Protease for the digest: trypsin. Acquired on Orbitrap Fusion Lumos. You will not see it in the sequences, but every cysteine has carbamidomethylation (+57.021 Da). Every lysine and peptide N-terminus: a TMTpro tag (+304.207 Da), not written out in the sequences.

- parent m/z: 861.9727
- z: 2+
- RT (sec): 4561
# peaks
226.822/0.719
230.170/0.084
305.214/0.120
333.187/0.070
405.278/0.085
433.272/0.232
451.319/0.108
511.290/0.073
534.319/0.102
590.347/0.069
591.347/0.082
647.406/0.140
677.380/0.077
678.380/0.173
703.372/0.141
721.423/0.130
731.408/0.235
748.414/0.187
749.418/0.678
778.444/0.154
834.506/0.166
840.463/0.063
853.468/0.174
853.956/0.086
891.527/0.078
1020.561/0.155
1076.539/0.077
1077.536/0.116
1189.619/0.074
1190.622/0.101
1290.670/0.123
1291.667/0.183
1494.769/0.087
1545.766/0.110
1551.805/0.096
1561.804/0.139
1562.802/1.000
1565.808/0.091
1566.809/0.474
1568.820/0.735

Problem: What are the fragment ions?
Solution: 333.187 is y3 +ASR | 703.372 is y6 +LQE | 1076.539 is y9 +MLE | 1189.619 is y10 +L | 1290.670 is y11 +T | 433.272 is b1 +Q | 534.319 is b2 +T | 647.406 is b3 +L | 778.444 is b4 +M | 891.527 is b5 +L | 1020.561 is b6 +E | 405.278 is a1 | 305.214 is intact tag | 1190.622 is y10+i | 1291.667 is y11+i

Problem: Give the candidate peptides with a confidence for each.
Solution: QTLMLELQEASR 99%

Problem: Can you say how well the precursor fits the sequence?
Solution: From the calculated m/z, 861.9726, an error of +0.1 ppm follows.

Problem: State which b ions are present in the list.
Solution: b1, b2, b3, b4, b5 and b6.